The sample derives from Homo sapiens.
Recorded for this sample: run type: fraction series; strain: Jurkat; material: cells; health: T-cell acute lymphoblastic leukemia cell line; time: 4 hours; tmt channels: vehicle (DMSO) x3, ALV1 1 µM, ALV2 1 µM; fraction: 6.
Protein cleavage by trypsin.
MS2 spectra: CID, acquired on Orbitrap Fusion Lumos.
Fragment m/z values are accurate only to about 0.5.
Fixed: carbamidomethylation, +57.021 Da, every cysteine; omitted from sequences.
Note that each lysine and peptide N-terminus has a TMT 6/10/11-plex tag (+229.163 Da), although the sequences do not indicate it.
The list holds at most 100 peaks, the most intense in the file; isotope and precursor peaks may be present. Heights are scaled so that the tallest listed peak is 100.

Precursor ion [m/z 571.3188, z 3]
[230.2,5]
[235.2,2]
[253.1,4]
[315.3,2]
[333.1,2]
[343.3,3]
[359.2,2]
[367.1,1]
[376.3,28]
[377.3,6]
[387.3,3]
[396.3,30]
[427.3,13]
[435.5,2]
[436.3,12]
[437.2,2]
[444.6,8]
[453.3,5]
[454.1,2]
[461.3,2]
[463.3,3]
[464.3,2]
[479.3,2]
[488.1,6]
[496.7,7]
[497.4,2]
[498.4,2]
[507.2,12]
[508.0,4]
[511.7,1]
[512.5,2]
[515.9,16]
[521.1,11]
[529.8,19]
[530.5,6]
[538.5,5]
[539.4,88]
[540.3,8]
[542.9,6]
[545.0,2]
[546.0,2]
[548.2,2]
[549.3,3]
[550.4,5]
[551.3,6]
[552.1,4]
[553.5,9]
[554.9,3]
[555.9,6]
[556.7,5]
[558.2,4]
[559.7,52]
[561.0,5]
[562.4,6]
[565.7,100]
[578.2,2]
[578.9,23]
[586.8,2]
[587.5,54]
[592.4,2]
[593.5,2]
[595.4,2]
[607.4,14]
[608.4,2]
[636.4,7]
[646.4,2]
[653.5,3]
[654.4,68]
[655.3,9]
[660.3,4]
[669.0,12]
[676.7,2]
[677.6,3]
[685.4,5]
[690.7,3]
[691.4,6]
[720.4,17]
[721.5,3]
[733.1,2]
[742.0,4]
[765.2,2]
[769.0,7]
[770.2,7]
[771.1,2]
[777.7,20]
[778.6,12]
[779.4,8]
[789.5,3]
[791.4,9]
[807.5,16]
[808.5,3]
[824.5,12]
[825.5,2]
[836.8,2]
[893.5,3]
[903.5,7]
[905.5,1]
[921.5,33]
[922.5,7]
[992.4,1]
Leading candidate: LTYLSNHDYK
Probability correct: 99%
Competing matches: nothing close
Modified residues: only the fixed ones
Calculated mass: 1710.9347 Da
Error: -0.1 ppm
Matched intensity: 60%
Cleavages seen: 8 of 9
From protein: Target of rapamycin complex 2 subunit MAPKAP1 (MAPKAP1, Q9BPZ7)
Protein's organism: Homo sapiens
Matched peaks: 376.3 y1, 539.4 y2, 654.4 y3, 791.4 y4, 396.3 y4++, 905.5 y5, 453.3 y5++, 553.5 y7++, 685.4 y9++, 343.3 b1, 607.4 b3, 720.4 b4, 807.5 b5, 921.5 b6, 529.8 b7++, 587.5 b8++, 669.0 b9++, 636.4 y3-H2O, 427.3 b2-NH3, 789.5 b5-H2O, 903.5 b6-H2O, 565.7 precursor-H2O+++, 377.3 y1 isotope, 540.3 y2 isotope, 608.4 b3 isotope, 655.3 y3 isotope, 721.5 b4 isotope, 808.5 b5 isotope, 922.5 b6 isotope